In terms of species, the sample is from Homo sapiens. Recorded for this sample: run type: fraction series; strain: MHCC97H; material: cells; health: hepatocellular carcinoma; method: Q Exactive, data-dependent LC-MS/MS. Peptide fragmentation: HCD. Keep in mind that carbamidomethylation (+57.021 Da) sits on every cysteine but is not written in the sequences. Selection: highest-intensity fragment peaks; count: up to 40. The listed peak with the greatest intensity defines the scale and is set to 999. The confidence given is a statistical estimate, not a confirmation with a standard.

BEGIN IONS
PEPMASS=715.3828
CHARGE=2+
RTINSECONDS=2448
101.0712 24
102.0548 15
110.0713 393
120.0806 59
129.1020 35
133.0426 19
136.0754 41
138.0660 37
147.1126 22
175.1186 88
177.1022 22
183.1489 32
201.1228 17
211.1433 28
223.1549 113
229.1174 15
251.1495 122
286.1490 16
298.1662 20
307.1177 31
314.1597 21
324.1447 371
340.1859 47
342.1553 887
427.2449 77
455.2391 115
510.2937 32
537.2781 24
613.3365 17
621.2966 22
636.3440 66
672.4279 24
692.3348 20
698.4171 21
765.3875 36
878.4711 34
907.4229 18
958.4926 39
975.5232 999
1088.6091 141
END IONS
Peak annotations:
mz,ion
175.1186,y1
537.2781,y4
636.3440,y5
765.3875,y6
878.4711,y7
975.5232,y8
1088.6091,y9
613.3365,y10++
342.1553,b3
455.2391,b4
286.1490,y2-NH3
958.4926,y8-NH3
324.1447,b3-H2O
177.1022,a2
314.1597,a3
427.2449,a4
183.1489,internal LP-CO
201.1228,internal EV-CO
211.1433,internal LP
223.1549,internal HL-CO
229.1174,internal EV
251.1495,internal HL
340.1859,internal PLE
510.2937,internal PLEVA
101.0712,immonium Q
102.0548,immonium E
110.0713,immonium H
120.0806,immonium F
136.0754,immonium Y
Interpretation: GFHLPLEVAYQR
Estimated confidence: secure
Mods: none; Formula: C67H100N18O17; Calculated mass: 1428.7514 Da; Error: -0.2 ppm; Intensity explained: 94%; Bond coverage: 8 of 11; Organism: Homo sapiens; Observed mass: 1428.751 Da